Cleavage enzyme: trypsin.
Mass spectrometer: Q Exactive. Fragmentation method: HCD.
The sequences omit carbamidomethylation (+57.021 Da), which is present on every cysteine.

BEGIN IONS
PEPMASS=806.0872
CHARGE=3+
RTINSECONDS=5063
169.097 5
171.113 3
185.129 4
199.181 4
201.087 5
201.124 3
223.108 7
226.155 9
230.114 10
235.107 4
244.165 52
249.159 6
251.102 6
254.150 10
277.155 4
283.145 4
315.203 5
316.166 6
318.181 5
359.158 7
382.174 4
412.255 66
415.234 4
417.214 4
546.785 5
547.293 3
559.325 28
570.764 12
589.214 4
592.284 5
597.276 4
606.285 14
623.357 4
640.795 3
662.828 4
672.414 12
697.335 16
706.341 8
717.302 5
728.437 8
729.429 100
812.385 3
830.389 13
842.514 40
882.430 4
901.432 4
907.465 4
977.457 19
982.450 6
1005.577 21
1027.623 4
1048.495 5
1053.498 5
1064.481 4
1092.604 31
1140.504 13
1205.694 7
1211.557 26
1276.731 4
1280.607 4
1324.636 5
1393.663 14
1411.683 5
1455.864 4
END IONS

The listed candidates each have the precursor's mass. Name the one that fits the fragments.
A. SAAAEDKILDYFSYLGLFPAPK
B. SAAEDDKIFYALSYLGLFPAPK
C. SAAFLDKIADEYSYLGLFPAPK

B, that is, SAAEDDKIFYALSYLGLFPAPK. Per candidate, the matched b and y ions number 14 for A, 24 for B and 14 for C.

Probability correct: 99%
Interpreted peaks: y2 at 244.165 | y3 at 315.203 | y4 at 412.255 | y5 at 559.325 | y6 at 672.414 | y7 at 729.429 | y8 at 842.514 | y9 at 1005.577 | y10 at 1092.604 | y11 at 1205.694 | y12 at 1276.731 | b3 at 230.114 | b4 at 359.158 | b6 at 589.214 | b7 at 717.302 | b8 at 830.389 | b9 at 977.457 | b10^2 at 570.764 | b11 at 1211.557 | b11^2 at 606.285 | b12 at 1324.636 | b12^2 at 662.828 | b13 at 1411.683 | b13^2 at 706.341 | y2-H2O at 226.155 | b8-H2O at 812.385 | b11-H2O^2 at 597.276 | b13-H2O at 1393.663 | b13-H2O^2 at 697.335 | internal-PA at 169.097 | internal-LG at 171.113 | internal-AL at 185.129 | internal-AE at 201.087 | internal-LS at 201.124 | internal-SY-CO at 223.108 | internal-YA at 235.107 | internal-YL-CO at 249.159 | internal-SY at 251.102 | internal-YL at 277.155 | internal-FPA at 316.166 | internal-GLF at 318.181 | internal-FYA at 382.174 | internal-GLFP at 415.234